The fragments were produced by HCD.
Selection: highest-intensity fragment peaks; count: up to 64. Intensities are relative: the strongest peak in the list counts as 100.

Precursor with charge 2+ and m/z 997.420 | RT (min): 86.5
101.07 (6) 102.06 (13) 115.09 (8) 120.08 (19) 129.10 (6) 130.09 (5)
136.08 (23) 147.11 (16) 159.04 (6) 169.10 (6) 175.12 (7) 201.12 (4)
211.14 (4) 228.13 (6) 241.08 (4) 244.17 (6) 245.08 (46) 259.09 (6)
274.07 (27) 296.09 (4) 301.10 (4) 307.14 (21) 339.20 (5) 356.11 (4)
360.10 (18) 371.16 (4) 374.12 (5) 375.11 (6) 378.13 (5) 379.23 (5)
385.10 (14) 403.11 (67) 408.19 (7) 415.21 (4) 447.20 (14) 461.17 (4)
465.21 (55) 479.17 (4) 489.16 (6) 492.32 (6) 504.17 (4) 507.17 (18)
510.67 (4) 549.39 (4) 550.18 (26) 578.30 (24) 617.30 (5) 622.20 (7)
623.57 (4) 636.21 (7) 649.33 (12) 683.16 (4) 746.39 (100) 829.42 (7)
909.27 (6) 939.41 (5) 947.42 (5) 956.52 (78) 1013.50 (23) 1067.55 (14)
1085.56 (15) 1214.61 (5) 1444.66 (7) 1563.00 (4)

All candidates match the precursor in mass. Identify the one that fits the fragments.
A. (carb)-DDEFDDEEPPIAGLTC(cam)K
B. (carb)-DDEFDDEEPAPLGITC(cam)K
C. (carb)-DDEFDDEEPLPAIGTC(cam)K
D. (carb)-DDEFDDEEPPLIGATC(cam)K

Choose C, (carb)-DDEFDDEEPLPAIGTC(cam)K.

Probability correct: 99%
Fragment annotation:
| m/z | ion |
|---|---|
| 102.06 | E immonium |
| 120.08 | F immonium |
| 129.10 | y1-H2O |
| 130.09 | y1-NH3 |
| 147.11 | y1 |
| 159.04 | b1 |
| 169.10 | internal PA |
| 211.14 | internal PL |
| 241.08 | internal EE-H2O |
| 245.08 | internal DE |
| 259.09 | internal EE |
| 274.07 | b2 |
| 307.14 | y2 |
| 339.20 | internal PAIG |
| 356.11 | internal DEE-H2O |
| 360.10 | internal DDE |
| 374.12 | internal DEE |
| 375.11 | a3 |
| 378.13 | internal FDD |
| 379.23 | internal PLPA |
| 385.10 | b3-H2O |
| 403.11 | b3 |
| 408.19 | y3 |
| 447.20 | y4-H2O |
| 465.21 | y4 |
| 492.32 | internal PLPAI |
| 507.17 | internal DEFD |
| 550.18 | b4 |
| 578.30 | y5 |
| 649.33 | y6 |
| 746.39 | y7 |
| 909.27 | b7 |
| 956.52 | y9 |
| 1067.55 | y10-H2O |
| 1085.56 | y10 |
| 1214.61 | y11 |
| 1444.66 | y13 |